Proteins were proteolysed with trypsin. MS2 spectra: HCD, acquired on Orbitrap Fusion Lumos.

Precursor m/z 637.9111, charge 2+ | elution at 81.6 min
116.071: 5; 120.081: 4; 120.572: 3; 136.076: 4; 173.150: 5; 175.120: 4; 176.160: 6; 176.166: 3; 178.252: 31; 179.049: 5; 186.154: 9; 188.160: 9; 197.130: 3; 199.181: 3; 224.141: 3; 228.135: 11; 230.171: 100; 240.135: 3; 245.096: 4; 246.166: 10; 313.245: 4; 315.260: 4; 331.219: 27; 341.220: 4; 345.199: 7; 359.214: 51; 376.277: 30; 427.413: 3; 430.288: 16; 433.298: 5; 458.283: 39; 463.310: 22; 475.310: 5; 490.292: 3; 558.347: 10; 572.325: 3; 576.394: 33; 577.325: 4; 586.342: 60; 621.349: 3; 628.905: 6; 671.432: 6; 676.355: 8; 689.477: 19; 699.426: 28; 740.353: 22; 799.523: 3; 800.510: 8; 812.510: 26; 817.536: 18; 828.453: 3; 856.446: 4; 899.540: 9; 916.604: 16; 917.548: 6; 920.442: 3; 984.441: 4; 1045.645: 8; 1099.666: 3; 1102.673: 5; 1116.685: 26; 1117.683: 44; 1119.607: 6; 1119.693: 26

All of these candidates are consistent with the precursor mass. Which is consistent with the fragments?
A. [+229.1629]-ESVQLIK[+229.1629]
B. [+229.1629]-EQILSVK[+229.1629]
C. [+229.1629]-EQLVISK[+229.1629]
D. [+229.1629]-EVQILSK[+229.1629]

The answer is D.

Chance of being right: 0.99
Fragment assignments: y1+ = 376.277 | y2+ = 463.310 | y3+ = 576.394 | y4+ = 689.477 | y5+ = 817.536 | y6+ = 916.604 | b1+ = 359.214 | b2+ = 458.283 | b3+ = 586.342 | b4+ = 699.426 | b5+ = 812.510 | b6+ = 899.540 | y5-H2O+ = 799.523 | y5-NH3+ = 800.510 | a1+ = 331.219 | a2+ = 430.288 | a3+ = 558.347 | a4+ = 671.432 | precursor-H2O++ = 628.905 | internal VQ = 228.135 | internal VQI = 341.220 | cleaved tag = 230.171